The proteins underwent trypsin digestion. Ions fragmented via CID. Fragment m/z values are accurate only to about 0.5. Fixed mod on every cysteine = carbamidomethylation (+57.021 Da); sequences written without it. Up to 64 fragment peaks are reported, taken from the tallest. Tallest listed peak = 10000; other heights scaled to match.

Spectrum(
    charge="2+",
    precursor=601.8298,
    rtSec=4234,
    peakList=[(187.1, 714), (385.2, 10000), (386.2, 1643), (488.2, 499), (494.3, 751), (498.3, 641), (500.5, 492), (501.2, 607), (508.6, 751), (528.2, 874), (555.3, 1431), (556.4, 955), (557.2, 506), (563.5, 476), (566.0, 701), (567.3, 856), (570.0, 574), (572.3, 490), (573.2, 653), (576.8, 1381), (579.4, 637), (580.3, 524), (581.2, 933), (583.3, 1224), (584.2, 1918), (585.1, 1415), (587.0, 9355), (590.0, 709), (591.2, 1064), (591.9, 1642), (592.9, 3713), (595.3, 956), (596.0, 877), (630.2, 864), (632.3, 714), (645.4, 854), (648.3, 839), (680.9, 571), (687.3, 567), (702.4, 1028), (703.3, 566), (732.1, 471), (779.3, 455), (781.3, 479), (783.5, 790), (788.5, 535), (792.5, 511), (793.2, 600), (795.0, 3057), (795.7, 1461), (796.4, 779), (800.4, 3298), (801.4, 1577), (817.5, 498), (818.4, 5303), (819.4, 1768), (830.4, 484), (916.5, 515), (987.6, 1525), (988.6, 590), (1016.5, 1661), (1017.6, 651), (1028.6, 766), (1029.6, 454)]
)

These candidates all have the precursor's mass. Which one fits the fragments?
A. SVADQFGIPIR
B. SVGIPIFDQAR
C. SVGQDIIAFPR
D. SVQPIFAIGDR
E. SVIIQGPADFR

Answer: A (SVADQFGIPIR). Matched fragment ions of the b and y series: 12 for A, 5 for B, 4 for C, 4 for D and 4 for E.

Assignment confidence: 99%
Interpreted peaks:
mz,ion
187.1,b2
385.2,y3
386.2,y3 isotope
498.3,y4
501.2,b5
555.3,y5
592.9,parent-H2O^2+
630.2,b6-H2O
648.3,b6
687.3,b7-H2O
702.4,y6
703.3,y6 isotope
800.4,b8-H2O
801.4,b8-H2O isotope
818.4,b8
819.4,b8 isotope
830.4,y7
1016.5,y9
1017.6,y9 isotope
1028.6,b10
1029.6,b10 isotope